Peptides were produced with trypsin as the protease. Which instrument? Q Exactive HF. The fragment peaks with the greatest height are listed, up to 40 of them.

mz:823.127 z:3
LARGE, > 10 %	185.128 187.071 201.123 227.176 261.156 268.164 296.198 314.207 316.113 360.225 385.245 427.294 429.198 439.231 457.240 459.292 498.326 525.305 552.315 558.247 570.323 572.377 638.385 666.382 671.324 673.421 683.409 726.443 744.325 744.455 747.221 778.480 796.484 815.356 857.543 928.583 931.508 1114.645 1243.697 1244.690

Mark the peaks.
y2 +NK = 261.156 | y3 +V = 360.225 | y4 +V = 459.292 | y5 +L = 572.377 | y6 +T = 673.421 | y7 +A = 744.455 | y8 +L = 857.543 | y9 +A = 928.583 | y11 +GE = 1114.645 | y12 +E = 1243.697 | b5 = 457.240 | b6 +L = 570.323 | b7 +I = 683.409 | b8 +I = 796.484 | y7-H2O = 726.443 | b5-H2O = 439.231 | b6-H2O = 552.315 | b7-NH3 = 666.382 | b8-H2O = 778.480 | internal IA = 185.128 | internal EG = 187.071 | internal SL = 201.123 | internal LL = 227.176 | internal SLL-H2O = 296.198 | internal SLL = 314.207 | internal AED = 316.113 | internal ATLV = 385.245 | internal SLLI = 427.294 | internal IAED = 429.198 | y12 isotope = 1244.690

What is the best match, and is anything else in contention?
AGQSLLIIAEDIEGEALATLVVNK
Confidence: 0.99

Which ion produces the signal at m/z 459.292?
m/z 459.292 corresponds to y4, i.e. the last 4 residues (VVNK), charge 1+.

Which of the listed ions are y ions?
y2, y3, y4, y5, y6, y7, y8, y9, y11 and y12.

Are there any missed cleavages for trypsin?
No.